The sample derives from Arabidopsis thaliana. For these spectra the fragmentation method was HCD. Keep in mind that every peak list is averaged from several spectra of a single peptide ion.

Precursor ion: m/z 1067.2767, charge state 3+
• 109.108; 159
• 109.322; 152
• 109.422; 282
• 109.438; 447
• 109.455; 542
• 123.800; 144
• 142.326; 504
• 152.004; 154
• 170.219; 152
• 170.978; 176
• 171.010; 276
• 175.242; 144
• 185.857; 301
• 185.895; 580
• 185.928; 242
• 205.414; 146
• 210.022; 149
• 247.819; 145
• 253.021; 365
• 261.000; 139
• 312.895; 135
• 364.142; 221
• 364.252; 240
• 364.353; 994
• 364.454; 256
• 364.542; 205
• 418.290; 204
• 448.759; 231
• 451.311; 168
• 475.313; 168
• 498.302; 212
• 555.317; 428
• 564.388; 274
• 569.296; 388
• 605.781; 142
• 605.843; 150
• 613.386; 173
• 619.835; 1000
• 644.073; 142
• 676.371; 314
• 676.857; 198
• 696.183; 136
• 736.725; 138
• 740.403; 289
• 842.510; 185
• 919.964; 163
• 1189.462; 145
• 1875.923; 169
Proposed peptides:
  [iTRAQ8plex]-IGHLGNVNELQLLGC[Carbamidomethyl]LAGVEMILK[iTRAQ8plex] (prob. 0.90)
Matched intensity: 26%
Bond coverage: 10 of 23
Stretches of unproven order: H3-N6, L12-I22
Fragment assignments: 418.290 b(1)+, 448.759 b(6)++, 451.311 y(1)+, 475.313 b(2)+, 498.302 b(7)++, 555.317 b(8)++, 564.388 y(2)+, 619.835 b(9)++, 676.371 b(10)++, 740.403 b(11)++